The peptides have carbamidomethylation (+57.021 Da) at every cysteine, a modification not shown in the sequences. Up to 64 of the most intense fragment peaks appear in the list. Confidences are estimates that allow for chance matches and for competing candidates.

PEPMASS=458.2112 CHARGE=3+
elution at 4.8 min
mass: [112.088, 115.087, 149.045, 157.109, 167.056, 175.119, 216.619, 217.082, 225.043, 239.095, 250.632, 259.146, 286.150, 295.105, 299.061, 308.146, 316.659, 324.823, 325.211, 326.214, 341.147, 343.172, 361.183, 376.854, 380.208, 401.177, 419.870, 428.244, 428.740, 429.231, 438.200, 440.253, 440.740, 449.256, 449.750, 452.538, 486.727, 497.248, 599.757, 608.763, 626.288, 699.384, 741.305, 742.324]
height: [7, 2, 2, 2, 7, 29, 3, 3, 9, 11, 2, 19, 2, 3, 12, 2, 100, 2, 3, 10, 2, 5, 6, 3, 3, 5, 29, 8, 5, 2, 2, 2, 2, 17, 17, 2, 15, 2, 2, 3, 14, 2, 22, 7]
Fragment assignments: 112.088 = immonium R-NH3 | 157.109 = y1-H2O | 175.119 = y1 | 217.082 = a2 | 250.632 = y4-NH3²⁺ | 259.146 = y4²⁺ | 286.150 = internal-ER | 308.146 = y5-NH3²⁺ | 316.659 = y5²⁺ | 324.823 = y9³⁺ | 341.147 = internal-PGAD | 343.172 = y3-H2O | 361.183 = y3 | 376.854 = y10³⁺ | 401.177 = b3 | 419.870 = y11³⁺ | 438.200 = y8²⁺ | 452.538 = prec-NH3³⁺ | 486.727 = y9²⁺ | 599.757 = b11²⁺ | 626.288 = b6
Suggested sequence: DERPGADDRADR - high, 99%
Modified residues: none | Theoretical neutral mass: 1371.6127 Da | Precursor error: -0.7 ppm | Share of listed intensity explained: 62% | Bond coverage: 9 of 11 | Organism: Frankia alni | Neutral mass: 1371.612 Da

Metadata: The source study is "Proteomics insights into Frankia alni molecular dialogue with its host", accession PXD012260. Sample organism: Frankia alni ACN14a. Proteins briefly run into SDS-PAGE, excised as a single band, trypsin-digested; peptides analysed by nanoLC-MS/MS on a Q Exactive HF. Digestion of the proteins employed trypsin.